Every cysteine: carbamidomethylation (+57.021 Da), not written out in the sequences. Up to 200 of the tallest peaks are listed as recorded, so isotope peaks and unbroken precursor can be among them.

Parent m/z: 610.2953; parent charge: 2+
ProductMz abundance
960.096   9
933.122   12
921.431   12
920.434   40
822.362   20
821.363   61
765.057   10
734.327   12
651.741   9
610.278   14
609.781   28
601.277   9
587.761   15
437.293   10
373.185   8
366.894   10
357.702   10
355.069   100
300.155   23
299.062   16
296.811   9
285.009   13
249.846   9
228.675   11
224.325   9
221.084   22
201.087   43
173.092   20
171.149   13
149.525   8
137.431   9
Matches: {"AEVVSDAEGTGGK": 0.90}
Calculated monoisotopic mass: 1218.5728 Da | Precursor mass error: +2.7 ppm | Intensity explained: 41% | Cleavages seen: 5 of 12 | Precursor neutral mass: 1218.576 Da | Order not fixed by the main ion series: A1-E2, A7-K13
Ions assigned: 173.092 [a2+], 201.087 [b2+], 300.155 [b3+], 601.277 [b6+], 734.327 [y8+], 821.363 [y9+], 822.362 [y9+ iso1], 920.434 [y10+], 921.431 [y10+ iso1]

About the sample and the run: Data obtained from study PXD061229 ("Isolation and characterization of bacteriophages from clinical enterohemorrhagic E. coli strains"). Eight temperate bacteriophages isolated from clinical enterohemorrhagic E. coli isolates were characterized by genome sequencing, electron microscopy and receptor identification. Proteomics of CsCl-purified phage particles confirmed which predicted phage proteins are present in the virions. Each run is one purified phage. Sample conditions: organism: Escherichia phage; strain: phi346; material: CsCl-purified phage particles; shiga toxin gene: stx2a present. The proteins were cleaved with trypsin. Instrument and fragmentation method: Orbitrap Fusion Lumos, HCD.